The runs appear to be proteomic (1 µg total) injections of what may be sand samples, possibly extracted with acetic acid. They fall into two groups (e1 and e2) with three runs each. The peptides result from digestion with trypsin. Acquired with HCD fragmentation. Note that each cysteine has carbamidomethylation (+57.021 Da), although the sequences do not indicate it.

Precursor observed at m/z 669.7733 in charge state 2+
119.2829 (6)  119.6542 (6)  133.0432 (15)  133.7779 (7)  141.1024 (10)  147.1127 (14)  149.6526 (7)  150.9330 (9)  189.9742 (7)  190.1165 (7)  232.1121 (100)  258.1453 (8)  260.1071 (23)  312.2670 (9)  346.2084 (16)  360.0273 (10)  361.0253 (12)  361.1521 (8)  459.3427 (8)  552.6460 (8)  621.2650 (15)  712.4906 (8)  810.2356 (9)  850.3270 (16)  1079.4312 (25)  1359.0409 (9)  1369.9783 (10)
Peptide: CVTQNDCDAQK
Conf.: 99%
Bond coverage: 6 of 10 | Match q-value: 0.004 | Neutral mass: 1337.532 Da | Residues the ladder does not order: C1-V2, N5-D6, C7-D8, A9-Q10
Fragment matches:
119.2829 (6)[none]  119.6542 (6)[none]  133.0432 (15)[a1]  133.7779 (7)[none]  141.1024 (10)[none]  147.1127 (14)[y1]  149.6526 (7)[none]  150.9330 (9)[none]  189.9742 (7)[none]  190.1165 (7)[none]  232.1121 (100)[a2]  258.1453 (8)[y2-NH3]  260.1071 (23)[b2]  312.2670 (9)[none]  346.2084 (16)[y3]  360.0273 (10)[none]  361.0253 (12)[none]  361.1521 (8)[b3]  459.3427 (8)[none]  552.6460 (8)[none]  621.2650 (15)[y5]  712.4906 (8)[none]  810.2356 (9)[none]  850.3270 (16)[y7]  1079.4312 (25)[y9]  1359.0409 (9)[none]  1369.9783 (10)[none]